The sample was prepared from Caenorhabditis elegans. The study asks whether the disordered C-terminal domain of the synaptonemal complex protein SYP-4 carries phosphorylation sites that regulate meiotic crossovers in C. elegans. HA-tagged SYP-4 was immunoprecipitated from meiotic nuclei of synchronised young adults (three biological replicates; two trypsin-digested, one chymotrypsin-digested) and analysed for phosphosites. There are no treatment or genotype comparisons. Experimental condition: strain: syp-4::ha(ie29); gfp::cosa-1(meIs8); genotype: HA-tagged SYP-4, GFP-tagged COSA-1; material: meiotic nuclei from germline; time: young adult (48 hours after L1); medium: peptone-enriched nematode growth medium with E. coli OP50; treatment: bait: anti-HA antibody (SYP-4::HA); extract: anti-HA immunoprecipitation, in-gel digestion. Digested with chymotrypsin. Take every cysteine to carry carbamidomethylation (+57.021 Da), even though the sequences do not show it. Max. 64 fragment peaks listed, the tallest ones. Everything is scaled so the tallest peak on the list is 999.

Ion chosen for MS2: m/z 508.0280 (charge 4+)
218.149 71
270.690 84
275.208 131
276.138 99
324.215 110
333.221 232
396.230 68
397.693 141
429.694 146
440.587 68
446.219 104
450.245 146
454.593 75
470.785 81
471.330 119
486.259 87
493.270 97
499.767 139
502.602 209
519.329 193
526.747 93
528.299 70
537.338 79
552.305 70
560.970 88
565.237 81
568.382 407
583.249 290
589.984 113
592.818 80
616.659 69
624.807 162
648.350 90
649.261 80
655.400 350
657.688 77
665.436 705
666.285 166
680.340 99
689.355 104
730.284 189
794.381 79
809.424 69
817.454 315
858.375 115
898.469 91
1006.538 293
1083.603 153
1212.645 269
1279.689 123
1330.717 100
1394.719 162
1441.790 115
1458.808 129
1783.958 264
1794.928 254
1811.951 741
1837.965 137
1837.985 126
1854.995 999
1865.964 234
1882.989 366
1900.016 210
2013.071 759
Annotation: y(2) 218.149; y(7) 817.454; b(4)++ 270.690; b(5) 655.400; b(9) 1083.603; b(10) 1212.645; b(15) 1811.951; b(16) 1882.989; y(16)-H2O 1854.995; b(15)-NH3 1794.928; b(16)-NH3 1865.964; a(15) 1783.958
Top candidate: RVRKDENGKEIRESNAK
Confidence: confident
Mods: none; Elemental formula: C82H145N31O29; Precursor error: +0.2 ppm; Intensity explained: 34%; Cleavages seen: 6 of 16; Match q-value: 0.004; Protein: RNA polymerase-associated protein LEO1 (leo-1, Q17431); Organism: Caenorhabditis elegans; Precursor neutral mass: 2028.083 Da; Specificity: one end was not made by the enzyme